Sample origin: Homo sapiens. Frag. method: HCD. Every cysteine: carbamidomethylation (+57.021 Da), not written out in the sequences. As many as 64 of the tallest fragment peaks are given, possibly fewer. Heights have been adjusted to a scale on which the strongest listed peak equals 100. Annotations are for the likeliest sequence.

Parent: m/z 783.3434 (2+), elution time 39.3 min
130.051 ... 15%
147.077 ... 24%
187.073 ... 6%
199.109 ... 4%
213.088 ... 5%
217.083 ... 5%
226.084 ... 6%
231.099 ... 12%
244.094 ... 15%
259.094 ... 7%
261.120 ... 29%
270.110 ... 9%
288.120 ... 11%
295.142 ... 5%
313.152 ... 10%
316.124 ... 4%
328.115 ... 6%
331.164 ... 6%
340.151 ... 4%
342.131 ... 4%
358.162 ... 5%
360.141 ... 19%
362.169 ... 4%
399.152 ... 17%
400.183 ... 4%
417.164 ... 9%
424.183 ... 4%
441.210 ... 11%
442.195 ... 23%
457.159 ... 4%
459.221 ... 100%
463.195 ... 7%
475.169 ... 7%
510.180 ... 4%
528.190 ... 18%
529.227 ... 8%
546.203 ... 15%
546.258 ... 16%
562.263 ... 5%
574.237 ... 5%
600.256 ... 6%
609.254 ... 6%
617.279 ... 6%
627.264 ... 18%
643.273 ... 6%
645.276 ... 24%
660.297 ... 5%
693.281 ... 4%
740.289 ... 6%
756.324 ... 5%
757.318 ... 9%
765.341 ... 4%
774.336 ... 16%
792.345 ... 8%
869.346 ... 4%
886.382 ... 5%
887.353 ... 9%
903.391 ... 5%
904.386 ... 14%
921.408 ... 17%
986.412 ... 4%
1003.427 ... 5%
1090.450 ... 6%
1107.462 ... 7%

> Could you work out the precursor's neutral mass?
1564.672 Da, found by subtracting 1.00728 from the m/z and multiplying the difference by 2.

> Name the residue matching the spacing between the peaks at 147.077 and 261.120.
Spacing 114.043 -> asparagine (N), residue mass 114.043.

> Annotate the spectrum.
147.077 is y1+ +Q; 261.120 is y2+ +N; 362.169 is y3+ +T; 459.221 is y4+ +P; 546.258 is y5+ +S; 660.297 is y6+ +N; 774.336 is y7+ +N; 921.408 is y8+ +F; 187.073 is b2+ +AD; 288.120 is b3+ +T; 417.164 is b4+ +E; 546.203 is b5+ +E; 645.276 is b6+ +V; 792.345 is b7+ +F; 1107.462 is b10+ +NNS; 130.051 is y1-NH3+; 244.094 is y2-NH3+; 441.210 is y4-H2O+; 442.195 is y4-NH3+; 529.227 is y5-NH3+; 643.273 is y6-NH3+; 756.324 is y7-H2O+; 757.318 is y7-NH3+; 903.391 is y8-H2O+; 904.386 is y8-NH3+; 270.110 is b3-H2O+; 399.152 is b4-H2O+; 627.264 is b6-H2O+; 617.279 is a6+; 199.109 is internal PT; 213.088 is internal TE-H2O; 217.083 is internal DT; 231.099 is internal TE; 259.094 is internal EE; 295.142 is internal PTN-H2O; 313.152 is internal PTN; 316.124 is internal NNS; 340.151 is internal EEV-H2O; 342.131 is internal TEE-H2O; 358.162 is internal EEV; 360.141 is internal TEE; 400.183 is internal NSPT; 463.195 is internal FNNS; 475.169 is internal DTEE

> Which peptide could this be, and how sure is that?
ADTEEVFNNSPTNQ
Posterior probability: 99%